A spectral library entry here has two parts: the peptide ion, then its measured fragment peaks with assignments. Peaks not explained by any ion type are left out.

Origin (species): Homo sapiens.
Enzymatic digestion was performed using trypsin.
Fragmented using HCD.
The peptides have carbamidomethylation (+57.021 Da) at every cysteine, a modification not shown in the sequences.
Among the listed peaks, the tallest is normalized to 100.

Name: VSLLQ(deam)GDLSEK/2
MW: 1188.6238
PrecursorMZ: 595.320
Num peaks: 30
183.113 3 int SL-H2O
187.108 16 b2
189.087 5 int SE-CO
199.071 6 int SE-H2O
199.180 18 int LL-CO
201.123 27 int SL
215.139 14 int LQ(deam)-CO
217.082 8 int SE
227.175 8 int LL
229.119 10 int DL
243.132 13 int LQ(deam)
258.145 6 y2-H2O
276.155 6 y2
282.181 43 b3-H2O
296.196 3 int SLL-H2O
300.192 12 b3
314.207 5 int SLL
363.188 12 y3
385.282 3 a4
413.276 3 b4
443.252 5 int SLLQ(deam)
476.272 19 y4
648.320 54 y6
759.347 10 y7-H2O
777.362 100 y7
890.445 81 y8
1003.528 36 y9
1025.516 8 b10-H2O
1072.542 3 y10-H2O
1090.563 34 y10
Reliability: 0.99

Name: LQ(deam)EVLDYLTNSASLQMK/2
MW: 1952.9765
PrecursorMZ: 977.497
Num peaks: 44
183.113 8 int SL-H2O
201.123 18 int SL
213.160 4 int VL
215.139 26 a2
229.117 17 int EV
242.149 9 int LQ
243.134 62 b2
259.091 5 int Q(deam)E
278.153 15 y2
340.150 4 int Q(deam)EV-H2O
342.204 4 int EVL
358.160 20 int Q(deam)EV
372.177 84 b3
388.202 9 y3-H2O
389.184 8 y3-NH3
392.183 8 int LDY
406.212 25 y3
443.251 19 a4
453.233 9 b4-H2O
457.229 7 int EVLD
471.245 45 b4
519.296 14 y4
556.334 8 a5
584.327 8 b5
606.327 34 y5
677.366 15 y6
699.357 16 b6
764.401 27 y7
860.427 4 y8-H2O
862.416 16 b7
878.440 40 y8
961.479 23 y9-H2O
962.468 20 y9-NH3
979.486 98 y9
1075.543 8 y10-NH3
1092.568 62 y10
1255.629 53 y11
1352.662 9 y12-H2O
1353.642 8 y12-NH3
1370.661 100 y12
1466.722 11 y13-NH3
1483.744 66 y13
1582.813 12 y14
1711.847 9 y15
Reliability: 0.99

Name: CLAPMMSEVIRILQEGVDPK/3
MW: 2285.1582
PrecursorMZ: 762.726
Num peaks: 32
101.108 2 imm K
102.055 3 imm E
104.053 3 imm M
129.102 12 y1-H2O
130.087 4 y1-NH3
133.043 6 a1
141.102 2 int AP-CO
147.113 11 y1
169.097 2 int AP
201.106 7 int PM-CO
226.155 11 y2-H2O
229.100 10 int PM
244.166 100 y2
246.127 73 a2
274.122 44 b2
300.137 4 int APM
327.149 3 b3-H2O
345.159 43 b3
359.193 3 y3
360.142 2 int PMM
515.283 4 y5
644.323 2 y6
648.008 4 y17^3
756.730 1 parent-H2O^3
757.049 2 parent-NH3^3
772.387 2 y7
791.943 3 y14^2
792.449 3 y14^2 M+1
857.468 5 y15^2
922.980 4 y16^2
971.512 31 y17^2
1007.032 17 y18^2
Reliability: 0.99

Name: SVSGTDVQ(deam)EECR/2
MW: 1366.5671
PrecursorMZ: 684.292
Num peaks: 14
187.108 27 b2
335.149 13 y2
361.134 6 int SGTD
414.197 8 b5-H2O
464.195 7 y3
538.722 5 y9-H2O^2
582.236 7 y10-H2O^2
593.233 29 y4
722.276 66 y5
821.342 30 y6
936.379 34 y7
1037.420 14 y8
1094.429 31 y9
1181.474 100 y10
Reliability: 0.99